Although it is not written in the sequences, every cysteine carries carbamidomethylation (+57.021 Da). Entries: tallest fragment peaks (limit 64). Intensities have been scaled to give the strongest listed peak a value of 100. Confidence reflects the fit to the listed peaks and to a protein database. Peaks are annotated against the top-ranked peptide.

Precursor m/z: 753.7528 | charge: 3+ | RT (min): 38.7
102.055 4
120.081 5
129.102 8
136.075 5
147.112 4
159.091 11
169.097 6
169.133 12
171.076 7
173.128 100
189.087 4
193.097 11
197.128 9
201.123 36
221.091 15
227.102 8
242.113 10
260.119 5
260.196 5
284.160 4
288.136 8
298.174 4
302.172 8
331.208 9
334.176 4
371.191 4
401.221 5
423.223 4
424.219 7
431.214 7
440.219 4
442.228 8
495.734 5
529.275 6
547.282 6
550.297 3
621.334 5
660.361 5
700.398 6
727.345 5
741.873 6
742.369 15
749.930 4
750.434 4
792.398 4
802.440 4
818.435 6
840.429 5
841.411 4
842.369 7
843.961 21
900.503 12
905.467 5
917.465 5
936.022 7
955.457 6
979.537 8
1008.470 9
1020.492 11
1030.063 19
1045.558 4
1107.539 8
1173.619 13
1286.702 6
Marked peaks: 129.102 [y1-H2O] | 147.112 [y1] | 171.076 [internal TS-H2O] | 173.128 [a2] | 189.087 [internal TS] | 201.123 [b2] | 260.196 [y2] | 284.160 [b3-H2O] | 288.136 [internal GMV] | 302.172 [b3] | 371.191 [b4-H2O] | 401.221 [internal LGMV] | 442.228 [b5-H2O] | 700.398 [y13 2+] | 749.930 [y14 2+] | 750.434 [y14 2+ 13C] | 802.440 [y7] | 843.961 [y16 2+] | 900.503 [y17 2+] | 917.465 [y8] | 936.022 [y18 2+] | 979.537 [y19 2+] | 1030.063 [y20 2+] | 1045.558 [y9] | 1173.619 [y11] | 1286.702 [y12]
Best match: SITSALGMVLLGAKDNTAQQIK
Confidence: 0.99
Molecular formula: C97H171N27O32S
Monoisotopic mass: 2258.2304 Da
Cleavages seen: 14 of 21
Protein: Serpin B3 (SERPINB3, P29508)
Position in protein: 33-54
Taxon: Homo sapiens
Residues the ladder does not order: S1-I2, G7-M8, G12-A13, N16-Q20

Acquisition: The sample under study is from Homo sapiens. Fragmentation mode: HCD.